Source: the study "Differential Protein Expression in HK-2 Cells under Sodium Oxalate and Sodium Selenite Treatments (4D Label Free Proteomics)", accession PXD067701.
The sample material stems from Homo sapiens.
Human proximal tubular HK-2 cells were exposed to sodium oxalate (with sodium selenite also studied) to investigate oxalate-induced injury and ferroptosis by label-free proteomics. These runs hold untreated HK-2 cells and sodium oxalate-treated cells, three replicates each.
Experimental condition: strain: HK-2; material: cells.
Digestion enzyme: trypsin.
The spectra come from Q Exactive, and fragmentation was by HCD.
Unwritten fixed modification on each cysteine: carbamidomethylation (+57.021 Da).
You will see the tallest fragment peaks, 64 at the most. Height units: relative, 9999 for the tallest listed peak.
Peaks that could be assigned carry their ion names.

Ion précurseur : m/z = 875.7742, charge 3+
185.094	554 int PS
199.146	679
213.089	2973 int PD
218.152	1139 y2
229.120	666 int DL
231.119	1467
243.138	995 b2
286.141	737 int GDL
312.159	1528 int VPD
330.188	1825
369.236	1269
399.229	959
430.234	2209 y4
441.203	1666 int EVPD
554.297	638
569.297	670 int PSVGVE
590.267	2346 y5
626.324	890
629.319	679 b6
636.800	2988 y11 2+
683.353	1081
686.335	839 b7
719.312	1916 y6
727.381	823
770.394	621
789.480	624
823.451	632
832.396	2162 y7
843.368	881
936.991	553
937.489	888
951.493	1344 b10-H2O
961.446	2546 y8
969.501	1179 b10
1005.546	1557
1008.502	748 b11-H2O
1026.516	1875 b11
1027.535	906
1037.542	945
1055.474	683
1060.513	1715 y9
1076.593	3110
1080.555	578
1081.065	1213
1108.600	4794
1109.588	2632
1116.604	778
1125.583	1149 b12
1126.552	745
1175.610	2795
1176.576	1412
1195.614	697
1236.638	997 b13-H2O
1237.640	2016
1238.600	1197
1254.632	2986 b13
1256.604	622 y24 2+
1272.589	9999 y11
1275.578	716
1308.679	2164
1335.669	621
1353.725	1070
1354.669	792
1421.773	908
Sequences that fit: {"LEGDLTGPSVGVEVPDVELECPDAK": "confident"}
Formula: C112H181N27O43S
Precursor mass error: +18.3 ppm
Species: Homo sapiens